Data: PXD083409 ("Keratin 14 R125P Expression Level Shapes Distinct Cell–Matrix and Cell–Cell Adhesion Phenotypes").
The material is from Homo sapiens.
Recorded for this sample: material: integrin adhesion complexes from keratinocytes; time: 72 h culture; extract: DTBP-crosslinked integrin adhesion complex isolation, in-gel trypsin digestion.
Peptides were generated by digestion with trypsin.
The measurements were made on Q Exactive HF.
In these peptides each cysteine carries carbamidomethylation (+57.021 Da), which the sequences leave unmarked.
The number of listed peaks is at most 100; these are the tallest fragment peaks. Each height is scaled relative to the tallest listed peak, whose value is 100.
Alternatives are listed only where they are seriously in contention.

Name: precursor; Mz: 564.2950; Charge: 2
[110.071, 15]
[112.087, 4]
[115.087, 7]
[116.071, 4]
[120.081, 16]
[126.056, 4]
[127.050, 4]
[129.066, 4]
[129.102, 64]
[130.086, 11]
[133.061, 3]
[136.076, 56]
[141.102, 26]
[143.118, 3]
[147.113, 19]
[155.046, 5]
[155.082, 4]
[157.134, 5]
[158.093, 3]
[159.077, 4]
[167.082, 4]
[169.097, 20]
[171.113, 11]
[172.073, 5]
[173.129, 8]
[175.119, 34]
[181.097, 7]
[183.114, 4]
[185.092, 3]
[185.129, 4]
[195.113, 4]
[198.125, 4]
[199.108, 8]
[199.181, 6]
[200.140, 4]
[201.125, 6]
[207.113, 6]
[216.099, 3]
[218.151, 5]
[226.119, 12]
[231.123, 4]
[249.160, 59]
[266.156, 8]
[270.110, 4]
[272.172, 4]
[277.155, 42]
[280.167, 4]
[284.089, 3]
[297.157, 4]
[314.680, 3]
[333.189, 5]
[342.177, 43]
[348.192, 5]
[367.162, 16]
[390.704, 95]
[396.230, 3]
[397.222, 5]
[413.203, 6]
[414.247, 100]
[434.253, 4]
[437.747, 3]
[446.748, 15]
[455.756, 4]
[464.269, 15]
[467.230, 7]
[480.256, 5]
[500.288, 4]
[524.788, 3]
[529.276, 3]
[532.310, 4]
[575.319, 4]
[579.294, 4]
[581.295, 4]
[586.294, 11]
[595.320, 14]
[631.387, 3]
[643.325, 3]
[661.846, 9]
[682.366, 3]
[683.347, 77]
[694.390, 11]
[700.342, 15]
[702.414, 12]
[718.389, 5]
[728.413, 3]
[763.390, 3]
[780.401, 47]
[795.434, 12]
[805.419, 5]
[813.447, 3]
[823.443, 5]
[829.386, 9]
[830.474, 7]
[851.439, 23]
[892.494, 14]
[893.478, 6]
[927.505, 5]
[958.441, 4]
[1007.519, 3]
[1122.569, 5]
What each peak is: {"imm. R-NH3": 112.087, "imm. Y": 136.076, "int(AP-CO)": 141.102, "int(PG)": 155.082, "y1-NH3+": 158.093, "int(AP)": 169.097, "y1+": 175.119, "int(PP)": 195.113, "a2+": 249.160, "int(PGD)": 270.110, "b2+": 277.155, "y7++": 342.177, "b3+": 348.192, "int(PPGD)": 367.162, "y8++": 390.704, "y4-NH3+": 397.222, "y4+": 414.247, "y5+": 529.276, "y6+": 586.294, "y7+": 683.347, "y8+": 780.401, "y9+": 851.439}
Plausible peptides: {"LYAPPGDPAAR": "99%"}
Modifications: none
Monoisotopic mass: 1126.5771 Da
Precursor error: -1.5 ppm
Intensity explained: 56%
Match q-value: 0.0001
Residues the ladder does not order: L1-Y2, P8-A10